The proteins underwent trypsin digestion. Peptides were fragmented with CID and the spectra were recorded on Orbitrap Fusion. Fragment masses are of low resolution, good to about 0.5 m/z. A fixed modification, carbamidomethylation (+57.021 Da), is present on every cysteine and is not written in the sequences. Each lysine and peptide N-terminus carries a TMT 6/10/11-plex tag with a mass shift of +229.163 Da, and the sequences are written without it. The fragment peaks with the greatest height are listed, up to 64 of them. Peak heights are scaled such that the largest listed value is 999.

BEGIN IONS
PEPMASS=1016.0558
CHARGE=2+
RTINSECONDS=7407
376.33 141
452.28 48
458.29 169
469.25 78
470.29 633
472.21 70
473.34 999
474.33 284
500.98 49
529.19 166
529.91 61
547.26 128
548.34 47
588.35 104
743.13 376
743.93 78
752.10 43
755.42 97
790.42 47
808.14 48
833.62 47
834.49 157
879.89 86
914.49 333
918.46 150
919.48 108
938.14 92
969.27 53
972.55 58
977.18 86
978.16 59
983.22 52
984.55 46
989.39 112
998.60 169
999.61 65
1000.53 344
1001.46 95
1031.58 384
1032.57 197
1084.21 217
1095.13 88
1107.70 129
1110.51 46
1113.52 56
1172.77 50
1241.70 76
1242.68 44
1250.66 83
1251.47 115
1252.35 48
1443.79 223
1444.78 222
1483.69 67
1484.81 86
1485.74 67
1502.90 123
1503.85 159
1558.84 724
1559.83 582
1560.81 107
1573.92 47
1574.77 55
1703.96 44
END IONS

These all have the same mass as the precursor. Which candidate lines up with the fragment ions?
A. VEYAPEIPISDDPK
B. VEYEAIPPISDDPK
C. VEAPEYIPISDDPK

C, VEAPEYIPISDDPK.

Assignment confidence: 99%
Ion assignments: 376.33 y1, 458.29 b2, 473.34 y2, 474.33 y2+i, 500.98 y7²⁺, 529.19 b3, 588.35 y3, 743.13 y11-H2O²⁺, 752.10 y11²⁺, 755.42 b5, 790.42 y5, 918.46 b6, 919.48 b6+i, 1000.53 y7, 1001.46 y7+i, 1031.58 b7, 1032.57 b7+i, 1110.51 b8-H2O, 1113.52 y8, 1241.70 b9, 1242.68 b9+i, 1443.79 b11, 1444.78 b11+i, 1484.81 y11-H2O, 1502.90 y11, 1558.84 b12, 1559.83 b12+i, 1573.92 y12, 1574.77 y12+i